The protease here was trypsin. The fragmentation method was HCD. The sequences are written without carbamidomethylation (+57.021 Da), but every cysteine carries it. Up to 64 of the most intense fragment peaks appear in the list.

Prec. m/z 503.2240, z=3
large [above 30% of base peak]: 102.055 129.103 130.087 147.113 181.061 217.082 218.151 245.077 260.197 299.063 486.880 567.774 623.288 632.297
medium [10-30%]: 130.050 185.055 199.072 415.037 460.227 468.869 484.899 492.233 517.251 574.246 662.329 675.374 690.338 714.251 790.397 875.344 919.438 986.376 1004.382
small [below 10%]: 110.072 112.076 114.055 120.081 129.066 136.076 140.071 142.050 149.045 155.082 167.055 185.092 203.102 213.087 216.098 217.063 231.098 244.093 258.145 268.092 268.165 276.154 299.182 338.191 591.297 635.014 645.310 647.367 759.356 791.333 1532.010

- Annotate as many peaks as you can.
    147.113 y1
  260.197 y2
  675.374 y6
  338.191 y6++
  790.397 y7
  919.438 y8
  460.227 y8++
  517.251 y9++
  567.774 y10++
  632.297 y11++
  245.077 b2
  129.103 y1-H2O
  130.087 y1-NH3
  623.288 y11-H2O++
  217.082 a2
  203.102 int. ET-CO
  213.087 int. ET-H2O
  216.098 int. TN
  231.098 int. ET
  244.093 int. NE
  102.055 imm E

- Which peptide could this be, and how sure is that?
  DEETNEDSGRDLK, 0.99

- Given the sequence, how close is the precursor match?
  The theoretical value, m/z 503.2217, yields a relative error of +4.5 ppm.

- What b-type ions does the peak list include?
  b2.